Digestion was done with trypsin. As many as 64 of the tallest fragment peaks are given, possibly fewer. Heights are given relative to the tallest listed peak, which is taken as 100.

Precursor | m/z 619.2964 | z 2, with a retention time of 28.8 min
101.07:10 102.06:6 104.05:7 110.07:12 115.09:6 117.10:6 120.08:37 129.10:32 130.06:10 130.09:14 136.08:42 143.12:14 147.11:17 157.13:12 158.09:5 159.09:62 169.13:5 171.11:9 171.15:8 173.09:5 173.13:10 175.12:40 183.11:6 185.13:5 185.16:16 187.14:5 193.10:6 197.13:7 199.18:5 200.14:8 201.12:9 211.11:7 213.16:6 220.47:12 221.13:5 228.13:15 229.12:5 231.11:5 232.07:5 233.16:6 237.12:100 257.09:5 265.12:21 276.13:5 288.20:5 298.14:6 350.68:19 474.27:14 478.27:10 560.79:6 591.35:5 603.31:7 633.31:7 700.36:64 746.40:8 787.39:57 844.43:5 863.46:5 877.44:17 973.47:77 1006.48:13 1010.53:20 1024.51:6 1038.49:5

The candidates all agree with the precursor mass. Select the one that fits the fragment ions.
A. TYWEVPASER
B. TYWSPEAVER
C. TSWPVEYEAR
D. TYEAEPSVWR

TYWSPEAVER, listed as B.

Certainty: 99%
Interpreted peaks: 175.12 -> y1; 474.27 -> y4; 603.31 -> y5; 700.36 -> y6; 350.68 -> y6++; 787.39 -> y7; 973.47 -> y8; 265.12 -> b2; 158.09 -> y1-NH3; 237.12 -> a2; 143.12 -> internal-AV-CO; 171.11 -> internal-AV; 201.12 -> internal-VE-CO; 211.11 -> internal-VE-H2O; 229.12 -> internal-VE; 298.14 -> internal-PEA; 102.06 -> immonium E; 136.08 -> immonium Y; 159.09 -> immonium W